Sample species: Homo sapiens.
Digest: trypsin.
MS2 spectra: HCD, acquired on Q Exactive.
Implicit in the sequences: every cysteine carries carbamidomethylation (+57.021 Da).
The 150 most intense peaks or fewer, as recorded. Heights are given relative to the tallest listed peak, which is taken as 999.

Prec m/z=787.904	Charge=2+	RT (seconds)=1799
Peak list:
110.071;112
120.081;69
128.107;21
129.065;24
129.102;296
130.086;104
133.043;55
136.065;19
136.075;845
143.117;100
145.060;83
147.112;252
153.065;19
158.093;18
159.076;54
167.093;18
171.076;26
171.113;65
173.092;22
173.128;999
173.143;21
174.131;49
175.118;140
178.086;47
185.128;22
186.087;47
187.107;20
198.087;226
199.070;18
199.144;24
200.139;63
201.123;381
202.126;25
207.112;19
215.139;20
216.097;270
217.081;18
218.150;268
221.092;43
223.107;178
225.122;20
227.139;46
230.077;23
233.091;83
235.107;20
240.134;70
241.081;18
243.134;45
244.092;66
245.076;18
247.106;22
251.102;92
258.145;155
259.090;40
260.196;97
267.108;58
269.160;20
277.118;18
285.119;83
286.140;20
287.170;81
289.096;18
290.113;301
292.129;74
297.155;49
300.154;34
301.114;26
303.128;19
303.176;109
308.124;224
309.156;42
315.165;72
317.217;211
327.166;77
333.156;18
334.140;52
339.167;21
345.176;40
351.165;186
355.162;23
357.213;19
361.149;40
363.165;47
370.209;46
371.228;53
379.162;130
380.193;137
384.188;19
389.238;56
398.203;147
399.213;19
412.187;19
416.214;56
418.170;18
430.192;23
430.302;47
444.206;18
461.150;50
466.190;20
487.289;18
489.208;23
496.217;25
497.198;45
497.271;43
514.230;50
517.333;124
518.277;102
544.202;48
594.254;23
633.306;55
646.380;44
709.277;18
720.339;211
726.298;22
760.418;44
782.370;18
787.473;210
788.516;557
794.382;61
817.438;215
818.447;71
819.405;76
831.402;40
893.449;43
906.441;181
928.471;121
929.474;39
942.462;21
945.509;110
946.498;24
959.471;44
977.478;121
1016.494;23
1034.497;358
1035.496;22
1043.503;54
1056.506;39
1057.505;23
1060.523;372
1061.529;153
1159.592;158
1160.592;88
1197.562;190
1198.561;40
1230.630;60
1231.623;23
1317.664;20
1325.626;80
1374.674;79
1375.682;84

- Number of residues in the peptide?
  A total of 16 residues.

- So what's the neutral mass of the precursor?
  Multiplying (m/z − 1.00728) by 2 gives a neutral mass of 1573.793 Da.

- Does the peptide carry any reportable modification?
  The answer is no.

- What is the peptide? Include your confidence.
  SIGSAVDQGNESIVAK, almost certain, 99%

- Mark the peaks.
  y1 = 147.112, y2 = 218.150, y3 = 317.217, y4 = 430.302, y5 = 517.333, y6 = 646.380, y7 = 760.418, y8 = 817.438, y10 = 1060.523, y11 = 1159.592, y12 = 1230.630, y13 = 1317.664, y14 = 1374.674, b2 = 201.123, b3 = 258.145, b4 = 345.176, b5 = 416.214, y1-H2O = 129.102, y1-NH3 = 130.086, y2-H2O = 200.139, y9-NH3 = 928.471, y10-NH3 = 1043.503, b3-H2O = 240.134, b4-H2O = 327.166, b5-H2O = 398.203, b6-H2O = 497.271, a2 = 173.128, internal GSA-H2O = 198.087, internal GSA = 216.097, internal AVD = 286.140, internal DQG = 301.114, internal GSAV = 315.165, internal SIVA = 371.228, internal NESI = 444.206, a2 M+1 = 174.131, b2 M+1 = 202.126, y8 M+1 = 818.447, y9-NH3 M+1 = 929.474, y10 M+1 = 1061.529, y11 M+1 = 1160.592, y14 M+1 = 1375.682
Apparently also in the isolation window: YSGAYGASVSDEELK (2+, m/z 788.36): b2 = 251.102, y2 = 260.196, b3 = 308.124, b4 = 379.162, y3 = 389.238, y5 = 633.306, y6 = 720.339, y7 = 819.405, y8 = 906.441, y9 = 977.478, y10 = 1034.497, y11 = 1197.562, y13 = 1325.626